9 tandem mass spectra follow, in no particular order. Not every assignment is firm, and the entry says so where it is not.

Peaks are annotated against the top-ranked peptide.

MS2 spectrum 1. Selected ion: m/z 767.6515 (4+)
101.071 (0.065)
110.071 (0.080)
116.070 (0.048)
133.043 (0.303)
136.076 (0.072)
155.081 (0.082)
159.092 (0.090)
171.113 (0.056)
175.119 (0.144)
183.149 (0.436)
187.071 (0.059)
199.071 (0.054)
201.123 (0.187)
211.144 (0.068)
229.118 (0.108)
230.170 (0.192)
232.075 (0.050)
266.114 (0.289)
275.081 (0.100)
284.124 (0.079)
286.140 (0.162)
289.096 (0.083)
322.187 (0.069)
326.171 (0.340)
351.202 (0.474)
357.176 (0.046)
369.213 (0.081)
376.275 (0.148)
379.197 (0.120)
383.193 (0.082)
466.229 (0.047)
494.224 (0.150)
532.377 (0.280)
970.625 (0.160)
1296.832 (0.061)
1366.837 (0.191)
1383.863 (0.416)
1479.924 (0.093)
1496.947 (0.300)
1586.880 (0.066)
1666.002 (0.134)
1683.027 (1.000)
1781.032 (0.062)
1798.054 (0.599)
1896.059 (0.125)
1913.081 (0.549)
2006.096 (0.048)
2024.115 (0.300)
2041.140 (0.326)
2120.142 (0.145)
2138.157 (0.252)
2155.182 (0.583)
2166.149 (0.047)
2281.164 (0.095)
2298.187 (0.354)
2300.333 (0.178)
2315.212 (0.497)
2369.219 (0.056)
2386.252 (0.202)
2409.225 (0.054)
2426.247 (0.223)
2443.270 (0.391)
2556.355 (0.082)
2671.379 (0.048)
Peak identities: 175.119 is y1 +R; 532.377 is y2 +K(tmt); 970.625 is y6; 1296.832 is y9 +AVR; 1383.863 is y10 +S; 1496.947 is y11 +I; 1683.027 is y12 +W; 1798.054 is y13 +D; 1913.081 is y14 +D; 2041.140 is y15 +Q; 2155.182 is y16 +N; 2315.212 is y17 +C(cam); 2386.252 is y18 +A; 2443.270 is y19 +G; 2556.355 is y20 +L; 2671.379 is y21 +D; 187.071 is b2 +EG; 284.124 is b3 +P; 1366.837 is y10-NH3; 1479.924 is y11-NH3; 1666.002 is y12-NH3; 1781.032 is y13-NH3; 1896.059 is y14-NH3; 2024.115 is y15-NH3; 2138.157 is y16-NH3; 2298.187 is y17-NH3; 2369.219 is y18-NH3; 2426.247 is y19-NH3; 266.114 is b3-H2O; 379.197 is b4-H2O; 494.224 is b5-H2O; 155.081 is int(GP); 171.113 is int(LG); 183.149 is int(PI-CO); 201.123 is int(IS); 211.144 is int(PI); 229.118 is int(ID); 232.075 is int(AC(cam)); 275.081 is int(C(cam)N); 286.140 is int(DLG); 289.096 is int(GAC(cam)); 326.171 is int(PID); 357.176 is int(DLGA); 383.193 is int(GPID); 101.071 is Q immonium; 133.043 is C(cam) immonium; 159.092 is W immonium; 230.170 is whole tag
Candidate: EGPIDLGAC(cam)NQDDWISAVRPVIEK(tmt)R 0.99
Molecular formula: C130[13C]4H216N37[15N]O42S; Matched intensity: 86%

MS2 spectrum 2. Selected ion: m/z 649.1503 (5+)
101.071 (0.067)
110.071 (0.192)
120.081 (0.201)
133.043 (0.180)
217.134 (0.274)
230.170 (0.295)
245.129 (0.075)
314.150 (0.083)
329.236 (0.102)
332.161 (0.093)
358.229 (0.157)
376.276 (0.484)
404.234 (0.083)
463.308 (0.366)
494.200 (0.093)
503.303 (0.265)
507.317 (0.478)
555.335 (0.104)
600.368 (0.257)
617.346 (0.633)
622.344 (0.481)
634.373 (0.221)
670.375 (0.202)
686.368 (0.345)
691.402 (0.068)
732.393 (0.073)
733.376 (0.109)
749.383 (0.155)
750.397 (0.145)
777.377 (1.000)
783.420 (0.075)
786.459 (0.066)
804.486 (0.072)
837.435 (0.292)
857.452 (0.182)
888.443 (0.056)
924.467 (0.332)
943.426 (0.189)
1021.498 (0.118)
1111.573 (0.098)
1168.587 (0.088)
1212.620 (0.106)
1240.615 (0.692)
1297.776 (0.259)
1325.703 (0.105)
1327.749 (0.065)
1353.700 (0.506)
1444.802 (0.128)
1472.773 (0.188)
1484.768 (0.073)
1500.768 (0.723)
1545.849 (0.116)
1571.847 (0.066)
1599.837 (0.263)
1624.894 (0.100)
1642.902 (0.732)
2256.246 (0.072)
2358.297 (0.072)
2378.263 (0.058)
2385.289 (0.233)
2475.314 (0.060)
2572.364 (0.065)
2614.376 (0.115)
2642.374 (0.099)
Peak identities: 376.276 is y1 +K(tmt); 463.308 is y2 +S; 600.368 is y3 +H; 857.452 is y5 +PC(cam); 1444.802 is y8 +TK(tmt)E; 1545.849 is y9 +T; 1642.902 is y10 +P; 2378.263 is y16; 2475.314 is y17 +P; 2572.364 is y18 +P; 358.229 is b1 +(tmt)-Q; 670.375 is b4 +PSQ; 1240.615 is b9; 1353.700 is b10 +I; 1500.768 is b11 +F; 1599.837 is b12 +V; 2256.246 is b16; 2385.289 is b17 +E; 2642.374 is b19 +PC(cam); 1624.894 is y10-H2O; 750.397 is b5-NH3; 1212.620 is a9; 1325.703 is a10; 1472.773 is a11; 1571.847 is a12; 2614.376 is a19; 786.459 is int(PTTK(tmt)E); 101.071 is Q immonium; 110.071 is H immonium; 120.081 is F immonium; 133.043 is C(cam) immonium; 230.170 is whole tag
Candidate: (tmt)-QPSQPPPQEIFVPTTK(tmt)EPC(cam)HSK(tmt) with a sodium ion in place of a proton (+21.982 Da); the site is not settled 0.90

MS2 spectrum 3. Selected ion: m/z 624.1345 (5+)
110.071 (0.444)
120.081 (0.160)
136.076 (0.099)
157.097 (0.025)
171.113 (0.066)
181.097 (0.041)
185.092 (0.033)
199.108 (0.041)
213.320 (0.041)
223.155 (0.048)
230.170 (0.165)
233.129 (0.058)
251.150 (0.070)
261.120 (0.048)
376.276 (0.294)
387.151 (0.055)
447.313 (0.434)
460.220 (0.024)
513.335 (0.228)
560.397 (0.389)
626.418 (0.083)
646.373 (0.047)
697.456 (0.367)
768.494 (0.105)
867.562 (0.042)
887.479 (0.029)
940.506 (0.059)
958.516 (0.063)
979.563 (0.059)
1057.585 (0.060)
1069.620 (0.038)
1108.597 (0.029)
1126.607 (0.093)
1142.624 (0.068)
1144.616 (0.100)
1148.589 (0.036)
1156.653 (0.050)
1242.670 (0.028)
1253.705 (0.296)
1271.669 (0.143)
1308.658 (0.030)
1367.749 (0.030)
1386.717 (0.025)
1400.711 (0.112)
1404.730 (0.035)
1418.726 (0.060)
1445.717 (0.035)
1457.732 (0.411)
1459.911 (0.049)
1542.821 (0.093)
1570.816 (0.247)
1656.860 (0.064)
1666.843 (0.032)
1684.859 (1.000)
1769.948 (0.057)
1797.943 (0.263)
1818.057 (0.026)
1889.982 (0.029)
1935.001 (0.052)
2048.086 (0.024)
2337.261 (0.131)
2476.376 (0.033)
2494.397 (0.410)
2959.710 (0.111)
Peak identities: 376.276 is y1 +K(tmt); 513.335 is y2 +H; 626.418 is y3 +L; 697.456 is y4 +A; 768.494 is y5 +A; 867.562 is y6 +V; 1069.620 is y8 +SD; 1156.653 is y9 +S; 1253.705 is y10 +P; 1367.749 is y11 +N; 646.373 is b5; 887.479 is b8 +PGS; 958.516 is b9 +A; 1057.585 is b10 +V; 1144.616 is b11 +S; 1404.730 is b13 +PY; 940.506 is b9-H2O; 1126.607 is b11-H2O; 1386.717 is b13-H2O; 387.151 is int(PSSD); 460.220 is int(PTFN); 110.071 is H immonium; 120.081 is F immonium; 136.076 is Y immonium; 230.170 is whole tag
Candidate: SSK(tmt)GGPGSAVSPYPTFNPSSDVAALHK(tmt) 0.99
Molecular formula: C133[13C]8H220N34[15N]2O43; Matched intensity: 38%

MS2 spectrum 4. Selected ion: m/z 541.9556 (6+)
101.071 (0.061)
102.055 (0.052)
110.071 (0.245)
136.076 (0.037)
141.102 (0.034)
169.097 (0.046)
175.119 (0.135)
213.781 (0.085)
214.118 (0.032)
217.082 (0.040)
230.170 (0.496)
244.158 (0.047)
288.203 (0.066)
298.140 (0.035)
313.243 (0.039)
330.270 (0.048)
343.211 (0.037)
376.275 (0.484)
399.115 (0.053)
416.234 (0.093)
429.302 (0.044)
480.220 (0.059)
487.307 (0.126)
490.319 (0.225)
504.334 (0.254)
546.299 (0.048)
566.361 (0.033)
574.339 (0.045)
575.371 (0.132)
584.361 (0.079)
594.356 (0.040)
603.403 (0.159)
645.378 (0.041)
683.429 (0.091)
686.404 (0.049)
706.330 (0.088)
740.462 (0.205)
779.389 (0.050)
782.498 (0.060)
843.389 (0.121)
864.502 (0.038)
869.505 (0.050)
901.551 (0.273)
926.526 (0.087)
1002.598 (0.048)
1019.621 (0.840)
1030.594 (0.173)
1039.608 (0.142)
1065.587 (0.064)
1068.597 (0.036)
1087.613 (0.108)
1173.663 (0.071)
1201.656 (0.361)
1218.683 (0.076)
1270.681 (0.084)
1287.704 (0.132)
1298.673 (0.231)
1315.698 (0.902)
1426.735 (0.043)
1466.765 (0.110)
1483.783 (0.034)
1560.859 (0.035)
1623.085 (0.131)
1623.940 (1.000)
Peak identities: 376.275 is y1 +K(tmt); 504.334 is y2 +Q; 575.371 is y3 +A; 416.234 is b2 +(tmt)-AD; 901.551 is b5 +AGK(tmt); 1030.594 is b6 +E; 1087.613 is b7 +G; 1201.656 is b8 +N; 1315.698 is b9 +N; 1483.783 is b11 +PA; 487.307 is y2-NH3; 244.158 is y2-NH3++; 686.404 is y4-NH3; 1298.673 is b9-NH3; 1466.765 is b11-NH3; 1002.598 is a6; 1173.663 is a8; 1287.704 is a9; 298.140 is int(PAE); 574.339 is int(K(tmt)TD); 645.378 is int(DAK(tmt)T); 101.071 is Q immonium; 102.055 is E immonium; 230.170 is whole tag
Candidate: (tmt)-ADAGK(tmt)EGNNPAEN(deam)GDAK(tmt)TDQAQK(tmt) 0.85
Molecular formula: C124[13C]16H228N34[15N]4O49; Matched intensity: 47%

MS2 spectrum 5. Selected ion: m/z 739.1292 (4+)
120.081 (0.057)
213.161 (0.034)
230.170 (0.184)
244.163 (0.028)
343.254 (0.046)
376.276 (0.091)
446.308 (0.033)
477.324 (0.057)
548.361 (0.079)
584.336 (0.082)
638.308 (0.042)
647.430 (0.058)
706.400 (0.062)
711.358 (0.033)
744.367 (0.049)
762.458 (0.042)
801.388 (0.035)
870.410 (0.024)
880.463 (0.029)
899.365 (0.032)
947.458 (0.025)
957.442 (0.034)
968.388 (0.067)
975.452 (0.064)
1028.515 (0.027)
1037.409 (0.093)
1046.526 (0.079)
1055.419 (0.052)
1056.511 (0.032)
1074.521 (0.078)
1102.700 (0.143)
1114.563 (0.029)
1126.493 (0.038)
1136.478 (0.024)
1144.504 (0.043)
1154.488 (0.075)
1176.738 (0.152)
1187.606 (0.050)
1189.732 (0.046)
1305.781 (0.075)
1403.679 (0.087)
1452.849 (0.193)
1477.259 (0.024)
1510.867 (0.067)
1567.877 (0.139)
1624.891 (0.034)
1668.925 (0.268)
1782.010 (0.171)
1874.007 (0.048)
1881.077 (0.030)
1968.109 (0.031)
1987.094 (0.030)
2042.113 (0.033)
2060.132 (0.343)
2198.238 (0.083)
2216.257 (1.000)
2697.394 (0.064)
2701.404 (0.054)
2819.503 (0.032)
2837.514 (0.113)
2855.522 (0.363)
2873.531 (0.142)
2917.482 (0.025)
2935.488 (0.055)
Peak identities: 376.276 is y1 +K(tmt); 477.324 is y2 +T; 548.361 is y3 +A; 647.430 is y4 +V; 762.458 is y5 +D; 1176.738 is y7 +GK(tmt); 1305.781 is y8 +E; 1452.849 is y9 +F; 1567.877 is y10 +D; 1668.925 is y11 +T; 1782.010 is y12 +L; 1881.077 is y13 +V; 1968.109 is y14 +S; 899.365 is b5; 584.336 is b3-H3PO4; 744.367 is b4-H3PO4; 801.388 is b5-H3PO4; 968.388 is b6-H2O; 975.452 is b7-H3PO4; 1055.419 is b7-H2O; 1074.521 is b8-H3PO4; 1154.488 is b8-H2O; 1187.606 is b9-H3PO4; 1403.679 is b11-H3PO4; 1477.259 is prec++; 120.081 is F immonium; 230.170 is whole tag
Candidate: (tmt)-RES(ph)C(cam)GSSVLTDFEGK(tmt)DVATK(tmt) 0.60

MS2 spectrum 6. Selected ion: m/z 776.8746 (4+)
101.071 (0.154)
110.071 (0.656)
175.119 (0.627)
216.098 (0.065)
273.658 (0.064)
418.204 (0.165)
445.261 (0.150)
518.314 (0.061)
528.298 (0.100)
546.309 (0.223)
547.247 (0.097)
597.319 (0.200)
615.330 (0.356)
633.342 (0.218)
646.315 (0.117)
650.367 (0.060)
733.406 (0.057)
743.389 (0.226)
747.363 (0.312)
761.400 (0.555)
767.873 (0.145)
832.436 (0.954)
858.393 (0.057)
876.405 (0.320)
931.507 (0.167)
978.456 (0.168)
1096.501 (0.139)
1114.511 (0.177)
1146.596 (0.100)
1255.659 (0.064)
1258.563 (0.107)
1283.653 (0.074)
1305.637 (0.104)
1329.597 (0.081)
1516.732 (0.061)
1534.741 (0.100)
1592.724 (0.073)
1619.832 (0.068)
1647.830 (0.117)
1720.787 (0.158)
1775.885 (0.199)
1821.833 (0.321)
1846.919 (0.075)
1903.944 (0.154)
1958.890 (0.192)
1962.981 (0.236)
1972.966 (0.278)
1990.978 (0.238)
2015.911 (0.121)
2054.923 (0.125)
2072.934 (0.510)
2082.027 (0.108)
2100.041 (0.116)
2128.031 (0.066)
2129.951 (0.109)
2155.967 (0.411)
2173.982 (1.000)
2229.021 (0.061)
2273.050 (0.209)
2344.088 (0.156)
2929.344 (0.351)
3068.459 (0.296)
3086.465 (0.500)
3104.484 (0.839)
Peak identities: nothing assigned
Candidate: unassigned

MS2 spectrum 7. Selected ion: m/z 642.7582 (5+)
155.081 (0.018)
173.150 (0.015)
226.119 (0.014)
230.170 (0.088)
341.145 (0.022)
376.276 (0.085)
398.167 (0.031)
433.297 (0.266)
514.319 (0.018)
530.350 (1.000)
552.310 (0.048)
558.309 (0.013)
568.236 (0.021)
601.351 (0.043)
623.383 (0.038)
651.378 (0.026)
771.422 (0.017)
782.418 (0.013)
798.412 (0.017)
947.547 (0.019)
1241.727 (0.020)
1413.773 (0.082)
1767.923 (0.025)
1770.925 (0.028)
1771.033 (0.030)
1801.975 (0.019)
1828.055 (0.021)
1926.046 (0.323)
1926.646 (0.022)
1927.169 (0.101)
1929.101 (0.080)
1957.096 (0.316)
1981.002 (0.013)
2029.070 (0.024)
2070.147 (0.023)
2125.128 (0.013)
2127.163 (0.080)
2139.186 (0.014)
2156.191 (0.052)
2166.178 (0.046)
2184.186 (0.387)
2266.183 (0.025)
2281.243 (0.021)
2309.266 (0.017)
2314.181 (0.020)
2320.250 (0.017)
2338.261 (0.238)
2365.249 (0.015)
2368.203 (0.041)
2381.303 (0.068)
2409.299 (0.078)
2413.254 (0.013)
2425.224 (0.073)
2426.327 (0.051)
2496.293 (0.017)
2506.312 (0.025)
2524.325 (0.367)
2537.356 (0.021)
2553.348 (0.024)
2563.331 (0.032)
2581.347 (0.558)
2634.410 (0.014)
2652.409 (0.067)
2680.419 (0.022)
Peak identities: 376.276 is y1 +K(tmt); 433.297 is y2 +G; 530.350 is y3 +P; 514.319 is b4; 601.351 is b5 +S; 771.422 is b7 +P(ox)G; 1241.727 is b9 +P(ox)K(tmt); 1413.773 is b11 +GD; 1771.033 is b12 +K(tmt); 1828.055 is b13 +G; 1957.096 is b14 +E; 2070.147 is b15 +P(ox); 2127.163 is b16 +G; 2184.186 is b17 +G; 2281.243 is b18 +P; 2338.261 is b19 +G; 2409.299 is b20 +A; 2524.325 is b21 +D; 2581.347 is b22 +G; 2680.419 is b23 +V; 2309.266 is y18-NH3; 2166.178 is b17-H2O; 2320.250 is b19-H2O; 2506.312 is b21-H2O; 2563.331 is b22-H2O; 1929.101 is a14; 2156.191 is a17; 2381.303 is a20; 2553.348 is a22; 2652.409 is a23; 155.081 is int(GP); 226.119 is int(PGA); 341.145 is int(PGAD); 398.167 is int(PGADG); 230.170 is whole tag
Candidate: (tmt)-GGLGSP(ox)GP(ox)K(tmt)GDK(tmt)GEP(ox)GGPGADGVPGK(tmt) 0.65; else (tmt)-GGLGSP(ox)GP(ox)K(tmt)GDK(tmt)GEPGGP(ox)GADGVPGK(tmt) 0.05

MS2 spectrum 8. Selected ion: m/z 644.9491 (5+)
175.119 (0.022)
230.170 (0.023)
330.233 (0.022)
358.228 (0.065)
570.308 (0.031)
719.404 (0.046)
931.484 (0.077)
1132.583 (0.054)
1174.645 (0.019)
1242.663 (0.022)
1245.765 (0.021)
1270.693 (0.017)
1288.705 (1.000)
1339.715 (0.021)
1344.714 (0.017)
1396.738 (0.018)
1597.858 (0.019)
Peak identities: 175.119 is y1 +R; 1242.663 is y10; 1339.715 is y11 +P; 1396.738 is y12 +G; 1174.645 is b8; 1344.714 is b10 +P(ox)G; 1597.858 is b13 +PVG; 230.170 is whole tag
Candidate: (tmt)-GDTGAK(tmt)GEP(ox)GPVGVQGPP(ox)GPAGEEGK(tmt)R 0.35

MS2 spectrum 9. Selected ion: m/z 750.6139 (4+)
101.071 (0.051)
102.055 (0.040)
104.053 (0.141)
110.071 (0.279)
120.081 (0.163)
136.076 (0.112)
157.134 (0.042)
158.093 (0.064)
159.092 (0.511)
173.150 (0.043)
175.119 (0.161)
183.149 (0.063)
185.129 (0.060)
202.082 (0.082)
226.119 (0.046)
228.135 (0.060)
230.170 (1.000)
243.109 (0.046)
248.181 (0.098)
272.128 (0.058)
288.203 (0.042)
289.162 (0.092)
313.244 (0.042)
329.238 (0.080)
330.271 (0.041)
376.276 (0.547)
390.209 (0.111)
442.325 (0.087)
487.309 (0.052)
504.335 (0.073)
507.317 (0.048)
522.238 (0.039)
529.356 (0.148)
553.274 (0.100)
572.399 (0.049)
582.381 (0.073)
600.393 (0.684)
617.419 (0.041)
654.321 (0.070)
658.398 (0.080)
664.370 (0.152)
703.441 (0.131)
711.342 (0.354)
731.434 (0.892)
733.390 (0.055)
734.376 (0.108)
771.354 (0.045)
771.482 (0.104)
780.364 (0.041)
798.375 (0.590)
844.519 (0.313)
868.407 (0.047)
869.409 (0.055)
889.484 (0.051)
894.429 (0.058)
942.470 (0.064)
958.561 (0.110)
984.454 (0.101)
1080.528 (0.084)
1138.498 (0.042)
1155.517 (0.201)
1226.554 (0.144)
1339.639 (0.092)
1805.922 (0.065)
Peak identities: 175.119 is y1 +R; 289.162 is y3 +GG; 390.209 is y4 +T; 553.274 is y5 +Y; 654.321 is y6 +T; 711.342 is y7 +G; 798.375 is y8 +S; 984.454 is y9 +W; 1155.517 is y11 +GN; 1226.554 is y12 +A; 1339.639 is y13 +L; 329.238 is b1 +(tmt)-V; 442.325 is b2 +L; 529.356 is b3 +S; 600.393 is b4 +A; 731.434 is b5 +M; 844.519 is b6 +I; 958.561 is b7 +N; 158.093 is y1-NH3; 780.364 is y8-H2O; 1138.498 is y11-NH3; 582.381 is b4-H2O; 572.399 is a4; 703.441 is a5; 157.134 is int(LA-CO); 185.129 is int(LA); 202.082 is int(NS); 228.135 is int(IN); 243.109 is int(AGN); 104.053 is M immonium; 136.076 is Y immonium; 159.092 is W immonium; 230.170 is whole tag
Candidate: (tmt)-VLSAMINSNDDN(deam)GVLAGNWSGTYTGGR 0.75; else (tmt)-VLSAMINSN(deam)DDNGVLAGNWSGTYTGGR 0.15

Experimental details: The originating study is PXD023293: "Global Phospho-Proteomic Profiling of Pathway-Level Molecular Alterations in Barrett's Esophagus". Taxonomy: Homo sapiens. Proteolysis was carried out with trypsin. Note that the instrument was Q Exactive HF-X. Where isotope peaks gave a fragment's charge, it was converted to its singly charged m/z.